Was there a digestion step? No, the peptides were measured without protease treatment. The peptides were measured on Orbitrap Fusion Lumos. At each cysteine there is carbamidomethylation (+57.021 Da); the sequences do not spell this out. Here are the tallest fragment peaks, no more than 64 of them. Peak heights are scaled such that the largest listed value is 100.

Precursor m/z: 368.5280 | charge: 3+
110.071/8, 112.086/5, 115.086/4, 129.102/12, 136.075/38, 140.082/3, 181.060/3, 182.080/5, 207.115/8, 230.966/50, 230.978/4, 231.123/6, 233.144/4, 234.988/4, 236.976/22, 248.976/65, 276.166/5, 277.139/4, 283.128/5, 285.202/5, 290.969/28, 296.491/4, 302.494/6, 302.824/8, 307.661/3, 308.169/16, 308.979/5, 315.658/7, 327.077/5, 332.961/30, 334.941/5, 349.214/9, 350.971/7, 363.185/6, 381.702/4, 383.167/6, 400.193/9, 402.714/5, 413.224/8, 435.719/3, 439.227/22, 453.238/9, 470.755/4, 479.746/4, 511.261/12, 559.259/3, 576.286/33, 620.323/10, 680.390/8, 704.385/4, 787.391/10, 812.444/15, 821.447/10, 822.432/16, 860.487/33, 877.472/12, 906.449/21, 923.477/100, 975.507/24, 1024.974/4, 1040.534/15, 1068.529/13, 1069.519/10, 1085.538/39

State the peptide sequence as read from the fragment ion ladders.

Converting the precursor at m/z 368.5280 (3+) to neutral mass gives 1102.562 Da.

Series: y; read from: C-terminus; start: water plus a proton (19.018):
y1 182.080: +163.062 = Y
y2 283.128: +101.048 = T
y3 439.227: +156.099 = R
y4 576.286: +137.059 = H
y5 704.385: +128.099 = K
y6 860.487: +156.102 = R
y7 975.507: +115.020 = D
The last y ion falls 128.06 short of MH+, which corresponds to Q

b series | from N-terminus | start H+ (1.007):
b ion 400.193: +399.186 = unidentified residues
b ion 821.447: +421.254 = unidentified residues
MH+ less water exceeds the last b ion by 264.11, corresponding to tentatively T + Y, order unknown

Peptide match QDRKHRTY; calc. mass 1102.563 Da.

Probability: 99%
Ions assigned:
* 110.07 = H immonium
* 112.09 = R-NH3 immonium
* 136.08 = Y immonium
* 182.08 = y(1)
* 283.13 = y(2)
* 383.17 = b(3)-NH3
* 400.19 = b(3)
* 402.71 = b(6)-NH3^2+
* 439.23 = y(3)
* 453.24 = b(7)-NH3^2+
* 479.75 = y(7)-NH3^2+
* 511.26 = b(4)-NH3
* 559.26 = y(4)-NH3
* 576.29 = y(4)
* 704.39 = y(5)
* 821.45 = b(6)
* 860.49 = y(6)
* 975.51 = y(7)